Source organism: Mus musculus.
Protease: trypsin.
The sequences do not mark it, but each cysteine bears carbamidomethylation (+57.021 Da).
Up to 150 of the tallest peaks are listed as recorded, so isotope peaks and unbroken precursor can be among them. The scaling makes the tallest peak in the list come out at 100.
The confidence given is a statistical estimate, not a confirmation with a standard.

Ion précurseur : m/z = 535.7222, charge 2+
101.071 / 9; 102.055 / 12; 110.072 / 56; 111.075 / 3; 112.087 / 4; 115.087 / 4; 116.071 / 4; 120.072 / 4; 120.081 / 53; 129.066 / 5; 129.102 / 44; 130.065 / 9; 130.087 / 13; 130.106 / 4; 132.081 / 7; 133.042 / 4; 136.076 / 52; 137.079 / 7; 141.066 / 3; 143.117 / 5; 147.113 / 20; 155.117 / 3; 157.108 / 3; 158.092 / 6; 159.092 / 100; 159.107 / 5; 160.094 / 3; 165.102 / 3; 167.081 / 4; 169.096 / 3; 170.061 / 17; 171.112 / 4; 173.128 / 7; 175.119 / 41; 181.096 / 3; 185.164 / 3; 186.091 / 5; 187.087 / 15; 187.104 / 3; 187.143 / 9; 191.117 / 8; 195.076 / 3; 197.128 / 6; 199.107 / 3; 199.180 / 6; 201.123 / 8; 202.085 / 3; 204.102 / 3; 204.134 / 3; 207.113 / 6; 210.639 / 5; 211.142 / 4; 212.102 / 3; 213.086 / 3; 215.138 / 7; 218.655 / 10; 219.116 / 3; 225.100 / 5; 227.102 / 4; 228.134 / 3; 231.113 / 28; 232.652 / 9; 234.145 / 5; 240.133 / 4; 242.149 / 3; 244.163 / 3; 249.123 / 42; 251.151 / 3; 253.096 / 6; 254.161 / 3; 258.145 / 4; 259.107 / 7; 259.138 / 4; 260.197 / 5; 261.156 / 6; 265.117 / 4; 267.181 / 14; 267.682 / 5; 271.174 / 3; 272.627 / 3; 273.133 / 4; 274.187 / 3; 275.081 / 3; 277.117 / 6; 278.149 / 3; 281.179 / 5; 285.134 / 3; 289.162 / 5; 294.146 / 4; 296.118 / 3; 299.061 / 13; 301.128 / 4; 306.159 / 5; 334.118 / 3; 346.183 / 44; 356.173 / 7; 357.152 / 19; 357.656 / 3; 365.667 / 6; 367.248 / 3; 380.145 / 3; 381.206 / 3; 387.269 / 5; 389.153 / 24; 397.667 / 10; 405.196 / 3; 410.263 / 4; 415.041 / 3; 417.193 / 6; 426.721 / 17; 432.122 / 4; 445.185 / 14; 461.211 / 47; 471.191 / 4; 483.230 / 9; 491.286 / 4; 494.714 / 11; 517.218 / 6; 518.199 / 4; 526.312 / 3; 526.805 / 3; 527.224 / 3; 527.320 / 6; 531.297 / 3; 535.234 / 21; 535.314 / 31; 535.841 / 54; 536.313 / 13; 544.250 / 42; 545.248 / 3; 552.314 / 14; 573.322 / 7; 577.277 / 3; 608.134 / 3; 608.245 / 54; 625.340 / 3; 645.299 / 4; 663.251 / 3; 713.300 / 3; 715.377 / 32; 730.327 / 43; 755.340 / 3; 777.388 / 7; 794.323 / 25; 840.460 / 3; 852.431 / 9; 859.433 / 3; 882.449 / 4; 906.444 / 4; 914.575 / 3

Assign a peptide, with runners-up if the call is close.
{"EFWM(+15.99)DGNR": 0.99}

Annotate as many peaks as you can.
- 102.055: a1
- 112.087: immonium R-NH3
- 120.081: immonium F
- 157.108: y1-H2O
- 158.092: y1-NH3
- 159.092: immonium W
- 160.094: immonium W M+1
- 175.119: y1
- 231.113: y4++
- 249.123: a2
- 259.107: b2-H2O
- 277.117: b2
- 289.162: y2
- 346.183: y3
- 365.667: y6-CH4SO++
- 389.153: y6-NH3++
- 397.667: y6++
- 445.185: b3-H2O
- 461.211: y4
- 544.250: y5-CH4SO
- 545.248: y5-CH4SO M+1
- 608.245: y5
- 730.327: y6-CH4SO
- 794.323: y6

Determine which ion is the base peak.
At m/z 159.092: immonium W, corresponding to the immonium ion of tryptophan.